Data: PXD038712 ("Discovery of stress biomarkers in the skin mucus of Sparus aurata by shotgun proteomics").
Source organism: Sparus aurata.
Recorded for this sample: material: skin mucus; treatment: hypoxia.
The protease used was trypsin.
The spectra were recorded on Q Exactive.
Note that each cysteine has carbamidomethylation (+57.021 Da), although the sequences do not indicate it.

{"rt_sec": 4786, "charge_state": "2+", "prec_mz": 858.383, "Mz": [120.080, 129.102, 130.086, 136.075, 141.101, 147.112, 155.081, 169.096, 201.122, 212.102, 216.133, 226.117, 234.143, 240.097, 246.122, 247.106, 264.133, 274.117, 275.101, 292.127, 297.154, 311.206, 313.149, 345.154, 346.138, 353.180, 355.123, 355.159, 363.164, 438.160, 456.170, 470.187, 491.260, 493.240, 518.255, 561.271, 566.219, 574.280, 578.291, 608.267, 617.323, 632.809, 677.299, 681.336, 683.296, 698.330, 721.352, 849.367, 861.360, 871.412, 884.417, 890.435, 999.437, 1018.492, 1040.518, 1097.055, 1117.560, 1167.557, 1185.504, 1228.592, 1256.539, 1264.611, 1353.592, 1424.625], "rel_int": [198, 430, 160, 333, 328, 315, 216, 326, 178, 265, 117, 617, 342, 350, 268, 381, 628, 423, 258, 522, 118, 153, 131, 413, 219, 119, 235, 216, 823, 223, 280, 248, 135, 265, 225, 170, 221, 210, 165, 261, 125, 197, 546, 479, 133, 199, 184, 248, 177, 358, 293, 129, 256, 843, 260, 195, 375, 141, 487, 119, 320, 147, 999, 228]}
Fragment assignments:
- y1-H2O, 129.10
- y1-NH3, 130.09
- immonium Y, 136.08
- int. AP-CO, 141.10
- y1, 147.11
- int. AP, 169.10
- y2-H2O, 216.13
- int. PAG, 226.12
- y2, 234.14
- a2, 264.13
- b2-H2O, 274.12
- b2-NH3, 275.10
- b2, 292.13
- int. APAG, 297.15
- b3-H2O, 345.15
- b3-NH3, 346.14
- int. PAGE, 355.16
- b3, 363.16
- int. PAGED, 470.19
- y4, 493.24
- y5, 608.27
- y12²⁺, 677.30
- y6, 721.35
- p-H2O²⁺, 849.37
- y7, 884.42
- y8, 999.44
- y10, 1185.50
- y11, 1256.54
- y12, 1353.59
- y13, 1424.63
Proposed sequence: QYAPAGEDYLDCVSK [near certain, 99%]
Formula: C74H110N18O27S
Calculated monoisotopic mass: 1714.7509 Da
Explained intensity: 58%
Backbone bonds with an ion: 11 of 14
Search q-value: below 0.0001
Neutral mass: 1714.751 Da
Order not fixed by the main ion series: Q1-Y2, G6-E7, C12-V13
Looks chimeric with: FFPGSTPPASPQPPPAQPEAPENSK/3 at m/z 859.09, with y5 574.28, y8 871.41, y11 1167.56, y12 1264.61